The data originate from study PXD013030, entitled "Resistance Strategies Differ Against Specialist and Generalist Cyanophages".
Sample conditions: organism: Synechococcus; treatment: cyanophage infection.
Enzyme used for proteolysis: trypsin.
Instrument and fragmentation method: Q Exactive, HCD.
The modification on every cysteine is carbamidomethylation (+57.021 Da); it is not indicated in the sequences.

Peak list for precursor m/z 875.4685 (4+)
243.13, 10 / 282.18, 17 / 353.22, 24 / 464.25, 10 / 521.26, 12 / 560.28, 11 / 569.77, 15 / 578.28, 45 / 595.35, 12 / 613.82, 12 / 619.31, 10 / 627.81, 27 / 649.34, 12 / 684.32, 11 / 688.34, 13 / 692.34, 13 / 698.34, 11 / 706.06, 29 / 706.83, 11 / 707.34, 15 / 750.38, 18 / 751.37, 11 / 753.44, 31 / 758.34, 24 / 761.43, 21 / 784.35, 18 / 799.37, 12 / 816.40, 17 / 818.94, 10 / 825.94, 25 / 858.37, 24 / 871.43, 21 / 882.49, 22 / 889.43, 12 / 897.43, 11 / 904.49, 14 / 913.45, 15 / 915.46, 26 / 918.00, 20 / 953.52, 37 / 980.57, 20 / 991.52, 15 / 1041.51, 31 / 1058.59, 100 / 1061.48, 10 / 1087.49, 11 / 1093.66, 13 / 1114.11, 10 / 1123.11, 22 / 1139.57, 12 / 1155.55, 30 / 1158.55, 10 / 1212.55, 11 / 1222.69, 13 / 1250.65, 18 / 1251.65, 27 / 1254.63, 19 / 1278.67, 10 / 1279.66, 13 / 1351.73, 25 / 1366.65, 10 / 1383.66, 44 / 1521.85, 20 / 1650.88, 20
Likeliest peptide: VNAGHGLTYQNVEPIAAIPGME[Methyl]ELNIGHTIVAR (unlikely, 25%) / other (likely, 75%)
Neutral mass: 3497.845 Da
Peaks accounted for: {"internal EL": 243.13, "internal PIA": 282.18, "internal PIAA": 353.22, "b10++": 521.26, "b11-NH3++": 569.77, "b11++": 578.28, "b12-NH3++": 619.31, "b12++": 627.81, "b7": 649.34, "b13++": 692.34, "y20+++": 706.06, "b8": 750.38, "y7": 753.44, "y15++": 825.94, "y16++": 882.49, "b9": 913.45, "y17++": 918.00, "y18++": 953.52, "y9": 980.57, "b10": 1041.51, "y20++": 1058.59, "y10": 1093.66, "y21-H2O++": 1114.11, "y21++": 1123.11, "b11": 1155.55, "y11": 1222.69, "b12": 1254.63, "b13-NH3": 1366.65, "b13": 1383.66, "y15": 1650.88}